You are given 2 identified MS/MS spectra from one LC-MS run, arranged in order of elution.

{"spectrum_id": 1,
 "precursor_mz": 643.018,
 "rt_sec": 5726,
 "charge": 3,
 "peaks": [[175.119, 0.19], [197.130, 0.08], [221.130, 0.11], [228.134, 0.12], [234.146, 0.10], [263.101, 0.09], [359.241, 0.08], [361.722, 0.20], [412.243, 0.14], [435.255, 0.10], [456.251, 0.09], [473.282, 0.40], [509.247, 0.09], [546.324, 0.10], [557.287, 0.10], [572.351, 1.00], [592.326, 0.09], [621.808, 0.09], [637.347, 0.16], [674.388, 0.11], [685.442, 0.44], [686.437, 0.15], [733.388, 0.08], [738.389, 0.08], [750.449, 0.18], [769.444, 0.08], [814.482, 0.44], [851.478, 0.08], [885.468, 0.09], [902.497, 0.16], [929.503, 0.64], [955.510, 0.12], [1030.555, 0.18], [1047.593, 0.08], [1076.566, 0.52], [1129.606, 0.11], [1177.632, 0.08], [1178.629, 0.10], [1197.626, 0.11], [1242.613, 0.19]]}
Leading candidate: IKHSGNITFDEIVNIAR
Confidence: confident, 99%
Annotation: {"175.119": "y1", "228.134": "int. NI", "263.101": "int. FD", "359.241": "y3", "456.251": "y4-NH3", "473.282": "y4", "557.287": "b10^2", "572.351": "y5", "621.808": "b11^2", "637.347": "b6", "685.442": "y6", "733.388": "b7-NH3", "814.482": "y7", "851.478": "b8", "929.503": "y8", "1076.566": "y9", "1177.632": "y10", "1178.629": "y10 13C", "1242.613": "b11"}

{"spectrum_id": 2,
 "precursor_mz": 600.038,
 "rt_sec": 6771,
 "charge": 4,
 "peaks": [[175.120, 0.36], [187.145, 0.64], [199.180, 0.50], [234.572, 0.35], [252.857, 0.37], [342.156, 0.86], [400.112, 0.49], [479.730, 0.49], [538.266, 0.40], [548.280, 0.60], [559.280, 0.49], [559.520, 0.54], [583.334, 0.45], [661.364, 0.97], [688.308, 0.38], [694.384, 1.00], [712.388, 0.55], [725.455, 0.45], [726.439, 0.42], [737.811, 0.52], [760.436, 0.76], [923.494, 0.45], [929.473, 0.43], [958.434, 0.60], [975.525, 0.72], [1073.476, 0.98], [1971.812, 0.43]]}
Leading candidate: YPIEHGIITNWDDMEKIWH
Confidence: fairly confident, 90%
Annotation: {"342.156": "y2", "479.730": "y7^2", "583.334": "y4", "712.388": "y5", "737.811": "y11^2", "923.494": "b8", "958.434": "y7", "1073.476": "y8"}

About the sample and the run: The sample is from Mus musculus. The proteins underwent trypsin digestion. MS2 spectra: HCD, acquired on Orbitrap Exploris 480.